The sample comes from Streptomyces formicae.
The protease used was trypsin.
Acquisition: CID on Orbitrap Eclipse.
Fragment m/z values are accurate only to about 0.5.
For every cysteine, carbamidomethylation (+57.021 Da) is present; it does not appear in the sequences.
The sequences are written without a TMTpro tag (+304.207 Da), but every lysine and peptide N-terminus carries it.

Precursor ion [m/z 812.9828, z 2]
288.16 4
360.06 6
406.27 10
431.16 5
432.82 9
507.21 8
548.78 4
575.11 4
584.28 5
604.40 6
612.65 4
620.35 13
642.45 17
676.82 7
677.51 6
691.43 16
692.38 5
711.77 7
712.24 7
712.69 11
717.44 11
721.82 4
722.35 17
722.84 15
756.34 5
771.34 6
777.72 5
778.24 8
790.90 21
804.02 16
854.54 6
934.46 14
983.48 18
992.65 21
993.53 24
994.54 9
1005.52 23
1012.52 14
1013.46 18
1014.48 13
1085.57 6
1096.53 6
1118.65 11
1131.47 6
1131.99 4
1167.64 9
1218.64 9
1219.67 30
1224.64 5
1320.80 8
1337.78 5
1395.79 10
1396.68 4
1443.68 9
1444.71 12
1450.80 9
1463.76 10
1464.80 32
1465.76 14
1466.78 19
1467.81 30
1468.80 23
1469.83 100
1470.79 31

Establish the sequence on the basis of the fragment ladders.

Given a precursor m/z of 812.9828 and a charge of 2+, the neutral mass equals 1623.951 Da.

y ions read from the C-terminal end; the starting point is water plus a proton (19.018):
y2 288.16: +269.14 = a gap that may be L/I + R (this step gives no order)
y? 642.45: +354.29 = a gap (residues unknown)
y? 771.34: +128.89 = E
y? 934.46: +163.12 = Y
y? 1005.52: +71.06 = A
y? 1118.65: +113.13 = L/I
y? 1219.67: +101.02 = T
Spacing between the final y ion and MH+: 405.29 = T with the terminal +304.21

b series, reading in from the N-terminus, initial value a proton (1.007):
b1 406.27: +405.26 = T with the terminal +304.21
b2 507.21: +100.94 = T
b3 620.35: +113.14 = L/I
b4 691.43: +71.08 = A
b5 854.54: +163.11 = Y
b6 983.48: +128.94 = E
b7 1096.53: +113.05 = L/I
b8 1167.64: +71.11 = A
b9 1224.64: +57.00 = G
b10 1337.78: +113.14 = L/I
b11 1450.80: +113.02 = L/I
Remainder from the last b ion to MH+ minus water: 156.15 = R

The matched sequence, TTIAYELAGLLR, has a theoretical mass of 1623.952 Da. The mass differences alone cannot distinguish L from I.

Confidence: 99%
Assigned peaks:
288.16  y(2)+ +LR
642.45  y(6)+
771.34  y(7)+ +E
934.46  y(8)+ +Y
1005.52  y(9)+ +A
1118.65  y(10)+ +I
1219.67  y(11)+ +T
406.27  b(1)+ +T
507.21  b(2)+ +T
620.35  b(3)+ +I
691.43  b(4)+ +A
854.54  b(5)+ +Y
983.48  b(6)+ +E
1096.53  b(7)+ +L
1167.64  b(8)+ +A
1224.64  b(9)+ +G
1337.78  b(10)+ +L
1450.80  b(11)+ +L
804.02  parent-H2O++
692.38  b(4)+ 13C